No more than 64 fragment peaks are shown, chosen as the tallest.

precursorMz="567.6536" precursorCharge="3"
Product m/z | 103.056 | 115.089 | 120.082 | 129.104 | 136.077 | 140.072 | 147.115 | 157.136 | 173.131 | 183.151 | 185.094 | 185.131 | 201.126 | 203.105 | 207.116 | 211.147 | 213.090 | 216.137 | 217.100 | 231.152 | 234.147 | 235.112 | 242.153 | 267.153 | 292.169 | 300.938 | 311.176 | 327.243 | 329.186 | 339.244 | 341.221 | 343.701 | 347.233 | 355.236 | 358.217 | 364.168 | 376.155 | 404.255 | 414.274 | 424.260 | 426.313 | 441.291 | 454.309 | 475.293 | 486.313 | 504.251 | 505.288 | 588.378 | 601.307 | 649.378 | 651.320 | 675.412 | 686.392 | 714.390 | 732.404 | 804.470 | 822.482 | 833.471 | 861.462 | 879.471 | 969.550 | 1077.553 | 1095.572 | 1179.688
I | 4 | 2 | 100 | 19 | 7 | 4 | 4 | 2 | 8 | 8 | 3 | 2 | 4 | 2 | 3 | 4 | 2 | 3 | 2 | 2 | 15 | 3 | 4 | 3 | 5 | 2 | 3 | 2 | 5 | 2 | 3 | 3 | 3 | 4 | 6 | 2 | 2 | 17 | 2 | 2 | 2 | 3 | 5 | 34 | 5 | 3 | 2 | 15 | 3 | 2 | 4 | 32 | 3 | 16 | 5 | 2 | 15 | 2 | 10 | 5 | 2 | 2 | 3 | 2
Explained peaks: 147.115 -> y1, 234.147 -> y2, 347.233 -> y3, 404.255 -> y4, 475.293 -> y5, 588.378 -> y6, 675.412 -> y7, 822.482 -> y8, 969.550 -> y9, 1179.688 -> y11, 732.404 -> b6, 879.471 -> b7, 129.104 -> y1-H2O, 216.137 -> y2-H2O, 804.470 -> y8-H2O, 213.090 -> b2-H2O, 376.155 -> b3-H2O, 504.251 -> b4-H2O, 601.307 -> b5-H2O, 714.390 -> b6-H2O, 861.462 -> b7-H2O, 1095.572 -> b9-H2O, 203.105 -> a2, 157.136 -> IA-CO internal, 173.131 -> SI-CO internal, 183.151 -> PI-CO internal, 185.131 -> IA internal, 201.126 -> SI internal, 207.116 -> FS-CO internal, 211.147 -> PI internal, 217.100 -> FS-H2O internal, 235.112 -> FS internal, 242.153 -> IAG internal, 292.169 -> YK internal, 329.186 -> SIAG internal, 339.244 -> KPI internal, 355.236 -> IAGL internal, 358.217 -> PIF internal, 486.313 -> KPIF internal, 505.288 -> PIFF internal, 120.082 -> immonium F, 136.077 -> immonium Y
Best hit: ETYKPIFFSIAGLSK 0.99
PTMs: none
Chemical formula: C82H125N17O22
Error: +12.0 ppm
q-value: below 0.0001
Residues the ladder does not order: E1-K4, P5-I6

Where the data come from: Sample details: material: bacterial cells; medium: meat simulation medium; time: exponential growth phase. Protease used: trypsin. Fragmentation was carried out by HCD, with Q Exactive HF-X as the instrument.